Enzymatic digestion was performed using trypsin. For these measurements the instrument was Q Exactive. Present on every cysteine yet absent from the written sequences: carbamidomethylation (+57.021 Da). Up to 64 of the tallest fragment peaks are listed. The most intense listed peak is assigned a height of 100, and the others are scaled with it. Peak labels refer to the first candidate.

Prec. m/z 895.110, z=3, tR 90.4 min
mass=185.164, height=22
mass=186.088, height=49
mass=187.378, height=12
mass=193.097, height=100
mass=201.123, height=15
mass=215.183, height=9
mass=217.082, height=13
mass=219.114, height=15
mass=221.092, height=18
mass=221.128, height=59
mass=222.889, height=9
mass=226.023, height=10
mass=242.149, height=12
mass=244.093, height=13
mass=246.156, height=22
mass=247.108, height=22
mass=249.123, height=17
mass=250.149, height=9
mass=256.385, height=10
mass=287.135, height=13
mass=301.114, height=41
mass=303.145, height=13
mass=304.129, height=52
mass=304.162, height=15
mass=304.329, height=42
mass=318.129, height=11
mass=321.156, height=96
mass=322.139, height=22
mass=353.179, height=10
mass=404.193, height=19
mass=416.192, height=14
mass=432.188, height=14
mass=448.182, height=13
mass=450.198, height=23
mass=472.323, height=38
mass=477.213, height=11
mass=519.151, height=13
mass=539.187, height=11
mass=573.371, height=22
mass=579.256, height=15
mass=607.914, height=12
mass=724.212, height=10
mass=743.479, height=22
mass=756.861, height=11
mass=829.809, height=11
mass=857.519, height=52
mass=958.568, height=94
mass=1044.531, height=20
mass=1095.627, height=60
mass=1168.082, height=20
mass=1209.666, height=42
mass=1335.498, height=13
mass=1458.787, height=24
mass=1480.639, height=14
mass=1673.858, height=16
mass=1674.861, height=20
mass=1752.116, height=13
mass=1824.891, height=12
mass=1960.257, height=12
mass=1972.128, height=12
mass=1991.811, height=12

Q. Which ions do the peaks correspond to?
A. {"y2": 246.156, "y4": 472.323, "y5": 573.371, "y7": 743.479, "y8": 857.519, "y9": 958.568, "y10": 1095.627, "y11": 1209.666, "y15": 1673.858, "y21++": 1168.082, "b3": 186.088, "b5": 450.198, "b5-H2O": 432.188, "b6-H2O": 579.256, "internal-GQD": 301.114, "internal-GYT-H2O": 304.129, "internal-SET": 318.129, "internal-GYT": 322.139, "internal-FGQD": 448.182, "y15 isotope": 1674.861}

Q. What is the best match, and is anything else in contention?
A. GAGYTFGQDISETFNHTNGLTLIAR - 99%